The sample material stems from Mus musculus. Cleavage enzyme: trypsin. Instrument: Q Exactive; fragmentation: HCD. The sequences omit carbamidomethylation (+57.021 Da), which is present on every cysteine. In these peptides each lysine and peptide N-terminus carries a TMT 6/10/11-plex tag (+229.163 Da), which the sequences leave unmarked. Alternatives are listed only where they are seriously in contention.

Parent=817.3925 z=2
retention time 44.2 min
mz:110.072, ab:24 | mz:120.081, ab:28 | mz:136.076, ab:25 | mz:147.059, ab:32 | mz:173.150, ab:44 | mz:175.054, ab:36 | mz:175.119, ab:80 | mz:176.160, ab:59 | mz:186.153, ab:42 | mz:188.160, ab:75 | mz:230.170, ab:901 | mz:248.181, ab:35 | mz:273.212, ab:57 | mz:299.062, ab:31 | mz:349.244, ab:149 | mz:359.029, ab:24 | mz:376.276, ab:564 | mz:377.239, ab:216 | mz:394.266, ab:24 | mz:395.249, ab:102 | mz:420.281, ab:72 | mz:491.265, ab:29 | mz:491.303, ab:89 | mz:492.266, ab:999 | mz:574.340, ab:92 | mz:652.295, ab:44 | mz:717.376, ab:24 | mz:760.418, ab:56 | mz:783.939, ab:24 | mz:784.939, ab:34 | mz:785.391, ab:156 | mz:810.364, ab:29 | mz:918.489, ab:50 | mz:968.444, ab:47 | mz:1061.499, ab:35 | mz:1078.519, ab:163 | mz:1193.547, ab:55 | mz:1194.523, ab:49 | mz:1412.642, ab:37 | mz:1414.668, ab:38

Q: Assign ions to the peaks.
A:
immonium F 120.081
cleaved tag 230.170
a1 349.244
y1 376.276
b1 377.239
y2 491.303
b2 492.266
y3-CH4SO 574.340
b3 652.295
y4-CH4SO 760.418
precursor-CH4SO^2 785.391
b5 810.364
y6-CH4SO 918.489
y7-CH4SO 1078.519
y8-CH4SO 1193.547

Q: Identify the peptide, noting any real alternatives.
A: {"FN[+0.9840]CGTWM[+15.9949]DK": 0.85, "FN[+0.9840]CGTW[+15.9949]MDK": 0.10}
The site of the modification is ambiguous.